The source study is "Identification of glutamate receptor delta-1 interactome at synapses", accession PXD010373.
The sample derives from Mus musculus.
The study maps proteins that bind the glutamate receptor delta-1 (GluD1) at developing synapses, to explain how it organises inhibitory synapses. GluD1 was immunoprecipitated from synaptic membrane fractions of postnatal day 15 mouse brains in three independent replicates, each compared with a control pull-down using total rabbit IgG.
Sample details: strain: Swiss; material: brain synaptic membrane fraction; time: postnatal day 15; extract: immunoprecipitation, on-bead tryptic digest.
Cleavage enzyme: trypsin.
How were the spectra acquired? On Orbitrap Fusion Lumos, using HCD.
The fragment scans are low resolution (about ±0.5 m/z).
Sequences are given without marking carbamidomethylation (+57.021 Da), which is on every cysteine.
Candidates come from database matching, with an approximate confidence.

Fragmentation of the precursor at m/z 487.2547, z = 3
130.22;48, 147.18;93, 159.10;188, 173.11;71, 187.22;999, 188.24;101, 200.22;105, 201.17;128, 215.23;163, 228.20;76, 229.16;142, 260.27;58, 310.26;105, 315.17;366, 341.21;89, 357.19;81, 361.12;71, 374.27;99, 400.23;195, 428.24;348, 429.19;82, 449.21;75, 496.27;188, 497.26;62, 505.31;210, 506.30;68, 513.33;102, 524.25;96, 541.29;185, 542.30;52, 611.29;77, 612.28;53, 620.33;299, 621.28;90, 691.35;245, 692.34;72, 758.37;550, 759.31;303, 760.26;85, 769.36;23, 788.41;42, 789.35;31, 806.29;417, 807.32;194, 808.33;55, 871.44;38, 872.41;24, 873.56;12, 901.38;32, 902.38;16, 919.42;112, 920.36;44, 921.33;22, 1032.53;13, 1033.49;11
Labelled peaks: y1 (147.18); y2 (260.27); y3 (374.27); y4 (505.31); y5 (620.33); y6 (691.35); y7 (806.29); y8 (919.42); y9 (1032.53); b2 (201.17); b3 (315.17); b4 (428.24); b5 (541.29); b7 (769.36); y3-NH3 (357.19); y7-H2O (788.41); y8-H2O (901.38); b5-NH3 (524.25); a2 (173.11); a4 (400.23); a5 (513.33); b4+i (429.19); y4+i (506.30); b5+i (542.30); y5+i (621.28); y6+i (692.34); y7+i (807.32); y8-H2O+i (902.38); y8+i (920.36); y9+i (1033.49)
Likeliest peptide: AENLLLDADMNIK
Match confidence: 99%
Modified residues: none
Chemical formula: C62H106N16O22S
Calculated mass: 1458.7388 Da
Intensity explained: 51%
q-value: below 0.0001
Observed mass: 1458.742 Da
Residues the ladder does not order: A1-E2